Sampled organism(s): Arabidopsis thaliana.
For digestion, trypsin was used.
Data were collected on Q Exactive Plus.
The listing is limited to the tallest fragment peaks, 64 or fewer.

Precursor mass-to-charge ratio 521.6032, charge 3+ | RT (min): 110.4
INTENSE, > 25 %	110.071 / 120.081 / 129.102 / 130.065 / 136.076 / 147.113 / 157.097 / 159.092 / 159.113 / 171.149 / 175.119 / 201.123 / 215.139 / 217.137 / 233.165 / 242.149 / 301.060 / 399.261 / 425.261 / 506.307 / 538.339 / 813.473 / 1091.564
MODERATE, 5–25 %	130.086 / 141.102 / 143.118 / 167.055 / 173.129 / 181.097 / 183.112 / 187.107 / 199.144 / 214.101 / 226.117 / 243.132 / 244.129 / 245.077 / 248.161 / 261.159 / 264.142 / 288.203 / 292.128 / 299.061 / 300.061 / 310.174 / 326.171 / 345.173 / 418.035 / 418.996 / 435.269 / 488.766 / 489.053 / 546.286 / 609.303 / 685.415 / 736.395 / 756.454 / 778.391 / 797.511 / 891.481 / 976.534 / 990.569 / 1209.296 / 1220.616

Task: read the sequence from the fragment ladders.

Neutral mass 1561.788 Da (precursor m/z 521.6032, 3+).

With water plus a proton (19.018) as the starting point, the y ladder from the C-terminus reads:
y1 175.119: +156.101 = R
y2 288.203: +113.084 = L/I
y3 425.261: +137.058 = H
y5 685.415: +260.154 = a gap, perhaps F + L/I
y6 756.454: +71.039 = A
y7 813.473: +57.019 = G
y8 976.534: +163.061 = Y
y9 1091.564: +115.030 = D
y10 1220.616: +129.052 = E
Gap between the last y ion and the whole peptide (MH+): 342.18 = a gap, perhaps R + W

The b ions, taken from the N-terminus, build up from a proton (1.007):
b? 157.097: +156.090 = a gap, perhaps R, or G + V
b? 244.129: +87.032 = S

Between the cleavages of b 244.129 and y 1220.616, by the precursor mass: 99.06 = V

Together the steps give [gap 156.090]SVEDYGA[gap 260.154]HLR, with each open stretch written as its mass. Each L may be isoleucine.

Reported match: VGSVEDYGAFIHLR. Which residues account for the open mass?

The gap of 156.090 is VG, calculated 156.090.
The gap of 260.154 is FI, calculated 260.152.
Peptide mass: 1561.789 Da (calculated).

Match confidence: 0.99
Annotated peaks:
110.071 imm H
120.081 imm F
129.102 a2
136.076 imm Y
157.097 b2
159.113 internal-SV-CO
175.119 y1
187.107 internal-SV
226.117 b3-H2O
233.165 internal-FI-CO
244.129 b3
245.077 internal-ED
261.159 internal-FI
288.203 y2
292.128 internal-YGA
425.261 y3
546.286 y9++
685.415 y5
756.454 y6
813.473 y7
976.534 y8
1091.564 y9
1220.616 y10